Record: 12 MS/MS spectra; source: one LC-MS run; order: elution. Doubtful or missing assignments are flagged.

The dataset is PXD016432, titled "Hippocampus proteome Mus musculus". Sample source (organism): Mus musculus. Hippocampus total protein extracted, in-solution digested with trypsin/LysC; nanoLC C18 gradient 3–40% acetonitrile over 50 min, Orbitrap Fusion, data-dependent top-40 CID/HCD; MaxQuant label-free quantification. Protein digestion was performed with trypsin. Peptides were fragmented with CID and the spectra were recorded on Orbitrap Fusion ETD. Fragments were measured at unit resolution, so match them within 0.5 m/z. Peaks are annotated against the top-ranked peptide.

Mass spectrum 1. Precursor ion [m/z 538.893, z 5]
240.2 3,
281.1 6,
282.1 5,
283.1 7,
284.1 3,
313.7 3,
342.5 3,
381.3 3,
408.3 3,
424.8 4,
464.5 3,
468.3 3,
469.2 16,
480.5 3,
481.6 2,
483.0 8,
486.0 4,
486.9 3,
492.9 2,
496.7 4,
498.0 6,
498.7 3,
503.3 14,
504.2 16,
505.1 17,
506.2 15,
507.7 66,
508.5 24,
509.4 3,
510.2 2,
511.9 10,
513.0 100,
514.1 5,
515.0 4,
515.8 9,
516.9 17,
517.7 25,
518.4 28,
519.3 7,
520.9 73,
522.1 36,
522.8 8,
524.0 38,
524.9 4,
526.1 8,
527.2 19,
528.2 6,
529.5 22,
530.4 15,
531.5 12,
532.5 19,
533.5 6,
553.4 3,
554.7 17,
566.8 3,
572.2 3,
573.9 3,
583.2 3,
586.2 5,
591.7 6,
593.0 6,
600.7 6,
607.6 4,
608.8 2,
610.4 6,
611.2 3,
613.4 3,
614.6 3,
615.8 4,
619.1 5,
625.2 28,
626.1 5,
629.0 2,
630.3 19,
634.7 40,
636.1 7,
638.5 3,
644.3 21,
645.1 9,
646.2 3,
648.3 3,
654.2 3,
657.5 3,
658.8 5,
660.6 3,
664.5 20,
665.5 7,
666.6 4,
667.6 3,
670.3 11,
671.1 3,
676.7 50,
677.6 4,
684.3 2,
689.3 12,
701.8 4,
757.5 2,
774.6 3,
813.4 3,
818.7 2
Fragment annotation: none
Proposed peptide: unknown

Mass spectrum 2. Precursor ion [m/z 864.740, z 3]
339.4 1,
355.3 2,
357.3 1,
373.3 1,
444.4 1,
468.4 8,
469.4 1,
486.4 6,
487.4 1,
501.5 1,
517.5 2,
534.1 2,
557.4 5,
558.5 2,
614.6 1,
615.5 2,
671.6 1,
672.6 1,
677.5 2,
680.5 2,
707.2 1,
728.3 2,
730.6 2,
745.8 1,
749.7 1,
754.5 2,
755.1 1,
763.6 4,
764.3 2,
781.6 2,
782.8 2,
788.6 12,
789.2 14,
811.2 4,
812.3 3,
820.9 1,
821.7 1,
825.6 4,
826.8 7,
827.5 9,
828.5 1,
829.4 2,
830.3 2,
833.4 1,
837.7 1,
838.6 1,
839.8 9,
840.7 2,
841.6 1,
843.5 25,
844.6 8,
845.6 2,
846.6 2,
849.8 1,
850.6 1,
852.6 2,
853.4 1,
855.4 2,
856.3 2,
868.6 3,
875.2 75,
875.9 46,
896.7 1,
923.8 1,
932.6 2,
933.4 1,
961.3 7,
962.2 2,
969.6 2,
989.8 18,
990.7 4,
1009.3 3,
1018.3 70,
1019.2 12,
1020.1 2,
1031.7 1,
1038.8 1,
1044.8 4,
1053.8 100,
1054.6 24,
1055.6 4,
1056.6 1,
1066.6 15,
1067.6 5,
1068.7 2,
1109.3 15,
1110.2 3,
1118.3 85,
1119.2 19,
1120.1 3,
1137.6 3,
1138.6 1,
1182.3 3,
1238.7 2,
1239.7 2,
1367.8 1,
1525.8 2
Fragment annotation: 1053.8 is y22^2; 1118.3 is y23^2; 875.2 is y17^2; 1018.3 is y21^2; 989.8 is y20^2; 1066.6 is y10; 1109.3 is y23-18^2; 788.6 is y24^3; 839.8 is y16^2; 827.5 is b9-17; 826.8 is y25^3; 961.3 is y19^2; 1067.6 is y10+i; 811.2 is y15^2; 1137.6 is y11; 868.6 is y8; 1182.3 is y24^2; 932.6 is y18^2; 1238.7 is y12; 969.6 is y9; 680.5 is y6; 1239.7 is y12+i; 1138.6 is y11+i; 828.5 is b9-17+i
Proposed peptide: [+43.0058]-ADKEAGGGDAGPRETAPTSTYSSPAR
Probability: 0.85
Next best: other (confidence 0.15)
PTMs: carbamylation on the N-terminus | Chemical formula: C105H166N34O43 | Theoretical neutral mass: 2591.1848 Da | Intensity explained: 62% | Bond coverage: 17 of 25

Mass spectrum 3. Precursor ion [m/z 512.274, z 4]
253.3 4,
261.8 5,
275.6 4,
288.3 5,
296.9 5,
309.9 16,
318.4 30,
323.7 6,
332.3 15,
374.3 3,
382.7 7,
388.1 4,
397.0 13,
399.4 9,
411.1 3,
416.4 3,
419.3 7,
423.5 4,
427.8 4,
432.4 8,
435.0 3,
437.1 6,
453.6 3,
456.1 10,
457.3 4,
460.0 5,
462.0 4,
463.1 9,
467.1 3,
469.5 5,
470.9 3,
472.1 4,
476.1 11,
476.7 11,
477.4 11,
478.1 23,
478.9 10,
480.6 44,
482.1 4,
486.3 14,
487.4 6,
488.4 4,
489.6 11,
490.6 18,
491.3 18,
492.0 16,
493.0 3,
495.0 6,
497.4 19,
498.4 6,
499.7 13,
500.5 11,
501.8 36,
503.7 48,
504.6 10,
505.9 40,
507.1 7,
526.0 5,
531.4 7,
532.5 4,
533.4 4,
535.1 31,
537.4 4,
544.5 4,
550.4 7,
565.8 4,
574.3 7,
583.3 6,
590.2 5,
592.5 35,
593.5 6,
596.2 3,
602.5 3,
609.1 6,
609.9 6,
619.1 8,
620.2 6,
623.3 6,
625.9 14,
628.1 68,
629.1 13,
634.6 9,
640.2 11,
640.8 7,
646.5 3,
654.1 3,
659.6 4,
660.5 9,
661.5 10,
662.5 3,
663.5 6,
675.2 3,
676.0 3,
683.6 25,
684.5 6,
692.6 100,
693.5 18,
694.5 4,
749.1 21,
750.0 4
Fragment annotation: 692.6 is y12^2; 628.1 is y11^2; 505.9 is b13^3; 592.5 is y10^2; 535.1 is y9^2; 478.1 is y8^2; 749.1 is y13^2; 332.3 is b5^2; 397.0 is b6^2; 489.6 is b8^2; 660.5 is y5; 550.4 is b4; 531.4 is y4; 663.5 is b5
Proposed peptide: [+43.0058]-KHQLLEADISAHEDRLK
Probability: 0.40
Next best: K[+43.0058]HQLLEADISAHEDRLK (confidence 0.30); other (confidence 0.30)

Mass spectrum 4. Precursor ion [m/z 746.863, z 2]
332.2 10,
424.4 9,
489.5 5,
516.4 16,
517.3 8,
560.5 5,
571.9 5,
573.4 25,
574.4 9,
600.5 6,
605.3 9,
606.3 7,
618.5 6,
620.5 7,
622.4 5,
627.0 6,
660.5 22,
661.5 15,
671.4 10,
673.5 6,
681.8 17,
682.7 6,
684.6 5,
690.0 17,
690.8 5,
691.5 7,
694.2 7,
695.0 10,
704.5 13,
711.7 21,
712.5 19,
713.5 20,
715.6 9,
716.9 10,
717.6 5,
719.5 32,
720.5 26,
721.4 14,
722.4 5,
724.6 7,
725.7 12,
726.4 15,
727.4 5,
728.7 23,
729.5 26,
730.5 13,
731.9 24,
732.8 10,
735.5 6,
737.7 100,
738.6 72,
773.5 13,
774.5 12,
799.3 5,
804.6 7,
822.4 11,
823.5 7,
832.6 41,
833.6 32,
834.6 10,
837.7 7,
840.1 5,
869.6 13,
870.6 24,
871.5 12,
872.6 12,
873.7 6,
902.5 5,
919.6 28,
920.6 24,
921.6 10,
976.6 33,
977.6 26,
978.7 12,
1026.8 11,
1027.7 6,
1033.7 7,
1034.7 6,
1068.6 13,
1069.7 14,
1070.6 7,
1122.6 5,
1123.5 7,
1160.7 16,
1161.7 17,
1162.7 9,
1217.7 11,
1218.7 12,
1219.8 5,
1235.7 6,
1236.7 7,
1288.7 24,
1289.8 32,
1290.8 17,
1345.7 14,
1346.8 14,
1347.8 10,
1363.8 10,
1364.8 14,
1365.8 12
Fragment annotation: 737.7 is precursor-18^2; 919.6 is b7; 1160.7 is b10; 1235.7 is y10; 618.5 is y10^2; 1122.6 is y9; 902.5 is b7-17
Proposed peptide: [+43.0058]-VDLRDNYSPGWK
Probability: 0.80
Next best: other (confidence 0.20)

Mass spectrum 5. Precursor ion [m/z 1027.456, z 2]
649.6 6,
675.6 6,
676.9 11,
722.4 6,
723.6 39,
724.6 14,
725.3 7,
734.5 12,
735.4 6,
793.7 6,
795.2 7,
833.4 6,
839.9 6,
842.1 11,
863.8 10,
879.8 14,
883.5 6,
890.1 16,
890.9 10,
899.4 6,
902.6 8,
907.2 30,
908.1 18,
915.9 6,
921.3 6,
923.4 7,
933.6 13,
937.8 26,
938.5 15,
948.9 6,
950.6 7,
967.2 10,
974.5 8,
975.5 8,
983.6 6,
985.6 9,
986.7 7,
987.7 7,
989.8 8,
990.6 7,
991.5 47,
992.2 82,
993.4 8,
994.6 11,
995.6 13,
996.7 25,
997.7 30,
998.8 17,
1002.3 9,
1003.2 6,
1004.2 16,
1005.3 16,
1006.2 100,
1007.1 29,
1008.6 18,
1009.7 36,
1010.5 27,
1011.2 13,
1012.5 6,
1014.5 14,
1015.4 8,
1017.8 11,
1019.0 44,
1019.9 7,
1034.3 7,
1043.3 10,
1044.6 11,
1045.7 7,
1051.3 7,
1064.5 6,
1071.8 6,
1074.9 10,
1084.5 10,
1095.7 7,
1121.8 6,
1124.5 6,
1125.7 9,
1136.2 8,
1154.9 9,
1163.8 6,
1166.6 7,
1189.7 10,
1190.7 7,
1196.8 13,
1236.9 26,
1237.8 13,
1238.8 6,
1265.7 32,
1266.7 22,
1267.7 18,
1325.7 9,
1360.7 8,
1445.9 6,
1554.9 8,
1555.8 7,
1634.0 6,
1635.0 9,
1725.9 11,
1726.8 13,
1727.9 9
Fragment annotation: 996.7 is y8; 1196.8 is y10; 734.5 is y6; 842.1 is y14^2; 1125.7 is y9; 1325.7 is y11; 833.4 is y7; 899.4 is y15^2; 735.4 is y6+i
Proposed peptide: [+43.0058]-NVDKNDEAEYVC[+57.0215]IAENK
Probability: 0.40
Next best: other (confidence 0.60)

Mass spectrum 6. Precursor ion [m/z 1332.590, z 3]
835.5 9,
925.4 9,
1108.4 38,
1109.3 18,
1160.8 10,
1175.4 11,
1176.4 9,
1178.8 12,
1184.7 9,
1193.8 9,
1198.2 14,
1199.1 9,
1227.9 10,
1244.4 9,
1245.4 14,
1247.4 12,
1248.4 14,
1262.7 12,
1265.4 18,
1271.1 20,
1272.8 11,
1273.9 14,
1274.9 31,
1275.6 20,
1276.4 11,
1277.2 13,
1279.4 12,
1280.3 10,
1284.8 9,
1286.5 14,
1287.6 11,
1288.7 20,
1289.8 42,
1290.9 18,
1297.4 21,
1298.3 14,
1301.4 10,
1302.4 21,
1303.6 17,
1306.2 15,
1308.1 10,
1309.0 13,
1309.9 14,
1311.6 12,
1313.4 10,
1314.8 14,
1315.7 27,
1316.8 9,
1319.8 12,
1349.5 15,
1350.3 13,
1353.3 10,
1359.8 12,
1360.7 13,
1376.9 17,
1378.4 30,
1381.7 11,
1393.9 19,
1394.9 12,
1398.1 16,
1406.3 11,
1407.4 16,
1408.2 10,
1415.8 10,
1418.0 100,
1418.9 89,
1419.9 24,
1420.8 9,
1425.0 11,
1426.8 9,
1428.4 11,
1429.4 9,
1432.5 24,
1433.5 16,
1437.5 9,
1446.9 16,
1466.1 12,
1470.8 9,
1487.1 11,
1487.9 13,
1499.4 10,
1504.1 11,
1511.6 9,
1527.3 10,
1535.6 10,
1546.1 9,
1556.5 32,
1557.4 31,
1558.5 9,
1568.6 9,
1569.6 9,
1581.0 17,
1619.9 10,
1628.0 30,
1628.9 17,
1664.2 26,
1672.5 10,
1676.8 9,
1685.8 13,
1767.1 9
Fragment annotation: 1274.9 is b33^3; 1628.0 is y28^2; 1378.4 is y11; 1265.4 is y10; 1685.8 is y29^2; 1428.4 is b12; 1535.6 is y26^2; 1227.9 is y21^2; 1429.4 is b12+i; 1184.7 is y20^2; 1284.8 is y22^2
Proposed peptide: ALYDYDGQEQ[+0.9840]DELSFKAGDELTKLGEEDEQGWC[+57.0215]R
Probability: 0.40
Next best: ALYDYDGQ[+0.9840]EQDELSFKAGDELTKLGEEDEQGWC[+57.0215]R (confidence 0.20); ALYDYDGQEQDELSFKAGDELTKLGEEDEQGWC[+57.0215]R at M+1 (confidence 0.15); other (confidence 0.25)

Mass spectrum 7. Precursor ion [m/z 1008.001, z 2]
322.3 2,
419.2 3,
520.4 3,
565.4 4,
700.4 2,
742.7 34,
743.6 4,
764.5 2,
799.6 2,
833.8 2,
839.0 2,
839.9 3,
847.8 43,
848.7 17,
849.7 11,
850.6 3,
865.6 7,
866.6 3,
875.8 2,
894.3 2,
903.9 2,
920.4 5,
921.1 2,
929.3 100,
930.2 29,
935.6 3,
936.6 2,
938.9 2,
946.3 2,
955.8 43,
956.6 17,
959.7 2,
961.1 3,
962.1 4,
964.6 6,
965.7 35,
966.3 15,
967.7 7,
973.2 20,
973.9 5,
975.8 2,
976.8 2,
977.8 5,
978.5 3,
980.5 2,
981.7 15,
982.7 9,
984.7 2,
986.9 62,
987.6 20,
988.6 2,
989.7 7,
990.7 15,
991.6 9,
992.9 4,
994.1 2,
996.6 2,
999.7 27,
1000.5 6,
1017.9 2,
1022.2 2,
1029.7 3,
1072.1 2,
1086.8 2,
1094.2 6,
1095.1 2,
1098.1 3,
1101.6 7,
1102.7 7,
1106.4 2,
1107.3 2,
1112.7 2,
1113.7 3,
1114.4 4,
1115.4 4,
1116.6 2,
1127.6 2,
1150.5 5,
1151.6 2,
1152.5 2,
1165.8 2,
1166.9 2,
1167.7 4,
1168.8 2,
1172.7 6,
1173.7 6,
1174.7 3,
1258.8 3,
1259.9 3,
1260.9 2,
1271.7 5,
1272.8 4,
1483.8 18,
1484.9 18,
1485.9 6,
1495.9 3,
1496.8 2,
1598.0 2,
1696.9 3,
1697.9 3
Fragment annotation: 929.3 is y17^2; 847.8 is y16^2; 742.7 is y14^2; 1483.8 is y14; 1484.9 is y14+i; 865.6 is y8; 1101.6 is y10; 1172.7 is y11; 964.6 is y9; 1150.5 is b10; 1271.7 is y12; 1272.8 is y12+i; 419.2 is b3; 520.4 is y5; 866.6 is y8+i; 1495.9 is b13; 322.3 is b2; 764.5 is y7; 1151.6 is b10+i; 1496.8 is b13+i
Proposed peptide: [+43.0058]-DYPLPDVAHVTMLSASQK
Probability: 0.85
Next best: other (confidence 0.15)
PTMs: carbamylation on the N-terminus | Chemical formula: C88H139N23O29S | Theoretical neutral mass: 2013.9830 Da | Intensity explained: 34% | Bond coverage: 11 of 17

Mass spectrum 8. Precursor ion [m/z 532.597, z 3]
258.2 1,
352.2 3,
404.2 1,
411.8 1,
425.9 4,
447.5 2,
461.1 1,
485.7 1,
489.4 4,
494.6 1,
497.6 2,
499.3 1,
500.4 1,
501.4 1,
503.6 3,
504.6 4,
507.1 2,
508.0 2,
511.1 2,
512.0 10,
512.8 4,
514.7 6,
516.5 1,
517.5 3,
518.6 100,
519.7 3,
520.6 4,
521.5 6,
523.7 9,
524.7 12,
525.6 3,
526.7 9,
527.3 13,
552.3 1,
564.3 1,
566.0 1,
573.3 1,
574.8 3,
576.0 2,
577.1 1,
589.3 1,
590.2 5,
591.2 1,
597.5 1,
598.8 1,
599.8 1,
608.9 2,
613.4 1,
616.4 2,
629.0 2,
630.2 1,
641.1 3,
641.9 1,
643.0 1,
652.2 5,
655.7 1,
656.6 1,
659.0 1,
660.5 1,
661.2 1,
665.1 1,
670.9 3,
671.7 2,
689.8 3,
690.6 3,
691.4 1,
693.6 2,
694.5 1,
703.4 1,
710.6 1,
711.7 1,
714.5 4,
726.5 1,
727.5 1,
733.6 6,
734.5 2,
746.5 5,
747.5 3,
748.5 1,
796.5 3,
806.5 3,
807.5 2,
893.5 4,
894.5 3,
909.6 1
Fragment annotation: 512.0 is y4; 526.7 is precursor-18^3; 733.6 is y12^2; 746.5 is y6; 590.2 is b5; 512.8 is y4+i; 893.5 is y7; 425.9 is b7^2; 747.5 is y6+i; 894.5 is y7+i; 352.2 is b6^2; 591.2 is b5+i
Proposed peptide: [+43.0058]-SGQHHIFSFFAFK
Probability: 0.80
Next best: other (confidence 0.20)

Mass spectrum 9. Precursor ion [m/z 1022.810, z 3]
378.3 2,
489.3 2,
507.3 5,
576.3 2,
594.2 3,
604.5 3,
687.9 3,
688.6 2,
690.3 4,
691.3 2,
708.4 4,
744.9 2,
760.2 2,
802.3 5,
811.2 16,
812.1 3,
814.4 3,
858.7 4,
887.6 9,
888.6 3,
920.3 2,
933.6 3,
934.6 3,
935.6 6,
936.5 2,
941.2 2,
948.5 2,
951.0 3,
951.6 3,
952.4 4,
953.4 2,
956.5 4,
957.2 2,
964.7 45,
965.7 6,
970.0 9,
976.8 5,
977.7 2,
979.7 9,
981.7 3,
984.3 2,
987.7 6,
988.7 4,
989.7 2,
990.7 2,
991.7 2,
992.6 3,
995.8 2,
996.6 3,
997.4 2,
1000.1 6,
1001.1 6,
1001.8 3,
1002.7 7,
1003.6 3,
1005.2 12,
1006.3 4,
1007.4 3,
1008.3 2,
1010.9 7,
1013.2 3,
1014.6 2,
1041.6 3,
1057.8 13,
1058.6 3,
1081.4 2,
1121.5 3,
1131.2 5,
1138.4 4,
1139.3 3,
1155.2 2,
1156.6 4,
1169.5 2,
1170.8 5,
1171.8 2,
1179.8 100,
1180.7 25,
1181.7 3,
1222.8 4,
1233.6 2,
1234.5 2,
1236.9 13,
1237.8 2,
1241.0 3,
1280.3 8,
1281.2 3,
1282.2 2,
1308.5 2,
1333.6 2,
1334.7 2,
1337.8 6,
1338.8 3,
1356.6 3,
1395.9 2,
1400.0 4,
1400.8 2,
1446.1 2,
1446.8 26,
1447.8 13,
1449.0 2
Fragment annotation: 1179.8 is y21^2; 964.7 is y17^2; 1446.8 is b26^2; 1236.9 is y22^2; 1057.8 is y19^2; 887.6 is y8; 979.7 is y26^3; 1280.3 is y23^2; 1002.7 is y9; 858.7 is y15^2; 604.5 is y5; 888.6 is y8+i; 1003.6 is y9+i; 1333.6 is b12-18; 1334.7 is b12-18+i
Proposed peptide: [+43.0058]-SDFDSNPFADPDLNNPFKDPSVTQVTR
Probability: 0.80
Next best: other (confidence 0.20)

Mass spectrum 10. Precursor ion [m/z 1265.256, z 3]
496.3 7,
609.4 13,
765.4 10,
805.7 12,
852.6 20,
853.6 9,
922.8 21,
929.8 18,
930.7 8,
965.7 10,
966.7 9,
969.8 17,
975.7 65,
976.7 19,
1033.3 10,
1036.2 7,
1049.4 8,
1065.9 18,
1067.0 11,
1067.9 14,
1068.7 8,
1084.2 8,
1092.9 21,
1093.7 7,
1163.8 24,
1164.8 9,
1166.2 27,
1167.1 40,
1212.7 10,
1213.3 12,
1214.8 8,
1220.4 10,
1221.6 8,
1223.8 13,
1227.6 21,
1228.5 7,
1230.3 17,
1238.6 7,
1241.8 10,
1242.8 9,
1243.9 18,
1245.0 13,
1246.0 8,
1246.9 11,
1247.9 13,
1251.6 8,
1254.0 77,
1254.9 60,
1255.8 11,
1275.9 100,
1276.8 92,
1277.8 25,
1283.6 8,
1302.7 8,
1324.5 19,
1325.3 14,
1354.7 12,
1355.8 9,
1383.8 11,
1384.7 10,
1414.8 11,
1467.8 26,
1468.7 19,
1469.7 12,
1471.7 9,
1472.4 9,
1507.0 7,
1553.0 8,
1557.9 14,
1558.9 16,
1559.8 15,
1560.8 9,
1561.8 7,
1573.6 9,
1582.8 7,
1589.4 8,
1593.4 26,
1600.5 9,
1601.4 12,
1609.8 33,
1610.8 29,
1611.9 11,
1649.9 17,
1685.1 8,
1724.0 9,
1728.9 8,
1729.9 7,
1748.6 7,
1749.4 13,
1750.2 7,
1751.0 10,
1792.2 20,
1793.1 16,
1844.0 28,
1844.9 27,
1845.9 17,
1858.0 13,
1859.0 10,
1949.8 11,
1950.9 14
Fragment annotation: 975.7 is y17^2; 1609.8 is y14; 1610.8 is y14+i; 1593.4 is b28^2; 1467.8 is b13; 1792.2 is y31^2; 852.6 is y8; 1468.7 is b13+i; 1649.9 is b29^2; 1950.9 is y17+i; 609.4 is y5; 1223.8 is y11; 1354.7 is b12; 805.7 is y14^2; 1949.8 is y17; 1383.8 is y12; 765.4 is y7; 1384.7 is y12+i; 965.7 is y9; 1471.7 is b25^2; 1724.0 is y15; 1355.8 is b12+i; 853.6 is y8+i; 1728.9 is b31^2; 1283.6 is b11; 1084.2 is b19-18^2; 1036.2 is b18^2; 496.3 is y4; 1582.8 is b14
Proposed peptide: IPPNFEVSHDFAIN[+0.9840]FDPENPEC[+57.0215]EEISGVIASYR
Probability: 0.65
Next best: IPPN[+0.9840]FEVSHDFAINFDPENPEC[+57.0215]EEISGVIASYR (confidence 0.15); IPPNFEVSHDFAINFDPEN[+0.9840]PEC[+57.0215]EEISGVIASYR (confidence 0.10)

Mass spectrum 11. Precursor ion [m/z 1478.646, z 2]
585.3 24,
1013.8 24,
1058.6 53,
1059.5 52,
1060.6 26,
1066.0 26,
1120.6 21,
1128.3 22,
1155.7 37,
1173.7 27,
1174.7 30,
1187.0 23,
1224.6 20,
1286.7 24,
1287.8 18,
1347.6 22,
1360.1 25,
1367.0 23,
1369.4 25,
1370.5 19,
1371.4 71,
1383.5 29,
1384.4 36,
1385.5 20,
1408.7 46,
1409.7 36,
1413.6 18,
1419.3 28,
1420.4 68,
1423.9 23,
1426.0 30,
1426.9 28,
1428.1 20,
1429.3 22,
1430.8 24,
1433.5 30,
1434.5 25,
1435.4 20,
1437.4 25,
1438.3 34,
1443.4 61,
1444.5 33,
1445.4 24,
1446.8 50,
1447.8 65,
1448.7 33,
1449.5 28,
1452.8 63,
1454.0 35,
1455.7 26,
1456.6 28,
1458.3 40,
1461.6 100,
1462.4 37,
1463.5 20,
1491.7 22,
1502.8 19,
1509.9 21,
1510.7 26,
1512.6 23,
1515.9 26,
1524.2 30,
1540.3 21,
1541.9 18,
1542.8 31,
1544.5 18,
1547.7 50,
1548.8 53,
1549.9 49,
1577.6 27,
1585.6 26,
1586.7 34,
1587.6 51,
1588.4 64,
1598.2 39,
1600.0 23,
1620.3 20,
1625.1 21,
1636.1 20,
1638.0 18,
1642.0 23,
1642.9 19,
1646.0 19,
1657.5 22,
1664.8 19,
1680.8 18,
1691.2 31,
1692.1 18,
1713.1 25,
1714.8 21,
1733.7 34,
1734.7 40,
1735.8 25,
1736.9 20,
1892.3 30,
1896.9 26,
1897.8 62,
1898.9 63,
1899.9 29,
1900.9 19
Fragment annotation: 1898.9 is b15+i; 1897.8 is b15; 1548.8 is y12+i; 1058.6 is y8; 1547.7 is y12; 1446.8 is y11; 1408.7 is b11; 1734.7 is y13+i; 1409.7 is b11+i; 1733.7 is y13; 1173.7 is y9; 1896.9 is y14; 1013.8 is y15^2; 585.3 is b5; 1286.7 is y10; 1491.7 is b12-18; 1509.9 is b12; 1287.8 is y10+i
Proposed peptide: SHC[+57.0215]AEPFTEYWTC[+57.0215]LDYSNMQLFR at M+1
Probability: 0.90
PTMs: carbamidomethylation on C3 and carbamidomethylation on C13 | Chemical formula: C131H183N33O40S3 | Theoretical neutral mass: 2954.2462 Da | Intensity explained: 21% | Bond coverage: 9 of 22

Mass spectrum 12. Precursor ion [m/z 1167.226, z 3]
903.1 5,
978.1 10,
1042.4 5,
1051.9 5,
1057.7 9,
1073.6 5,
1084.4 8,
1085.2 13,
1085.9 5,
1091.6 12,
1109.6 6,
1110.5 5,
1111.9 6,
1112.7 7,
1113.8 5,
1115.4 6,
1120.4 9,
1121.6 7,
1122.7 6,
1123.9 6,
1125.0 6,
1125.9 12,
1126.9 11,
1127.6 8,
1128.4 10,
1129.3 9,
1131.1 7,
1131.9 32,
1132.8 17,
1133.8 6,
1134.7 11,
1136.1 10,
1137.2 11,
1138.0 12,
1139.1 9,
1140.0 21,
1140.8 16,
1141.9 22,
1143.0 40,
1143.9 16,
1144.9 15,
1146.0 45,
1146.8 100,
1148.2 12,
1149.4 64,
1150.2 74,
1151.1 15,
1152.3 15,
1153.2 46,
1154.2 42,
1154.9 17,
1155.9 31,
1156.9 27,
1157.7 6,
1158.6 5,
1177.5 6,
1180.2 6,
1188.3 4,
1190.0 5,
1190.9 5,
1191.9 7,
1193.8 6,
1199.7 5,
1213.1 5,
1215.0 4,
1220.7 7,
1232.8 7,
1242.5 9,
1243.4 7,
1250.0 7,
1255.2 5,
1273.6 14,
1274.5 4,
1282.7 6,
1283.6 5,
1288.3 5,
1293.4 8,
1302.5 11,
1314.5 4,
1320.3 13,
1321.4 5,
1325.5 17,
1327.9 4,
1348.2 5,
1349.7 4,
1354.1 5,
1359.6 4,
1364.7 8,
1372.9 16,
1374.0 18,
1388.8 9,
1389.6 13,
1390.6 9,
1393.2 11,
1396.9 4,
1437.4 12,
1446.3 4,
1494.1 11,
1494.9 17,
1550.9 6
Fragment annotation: 1494.9 is y24^2; 1085.2 is y18^2; 1388.8 is b12; 1242.5 is y20^2; 1293.4 is y21^2; 1127.6 is b10-18; 1109.6 is y9
Proposed peptide: LLTALNEC[+57.0215]TEWGQIFILDC[+57.0215]LSN[+0.9840]YNPKDDR
Probability: 0.15
Next best: LLTALNEC[+57.0215]TEWGQIFILDC[+57.0215]LSNYN[+0.9840]PKDDR (confidence 0.15); LLTALNEC[+57.0215]TEWGQIFILDC[+57.0215]LSNYNPKDDR at M+1 (confidence 0.10); LLTALNEC[+57.0215]TEWGQ[+0.9840]IFILDC[+57.0215]LSNYNPKDDR (confidence 0.05); other (confidence 0.55)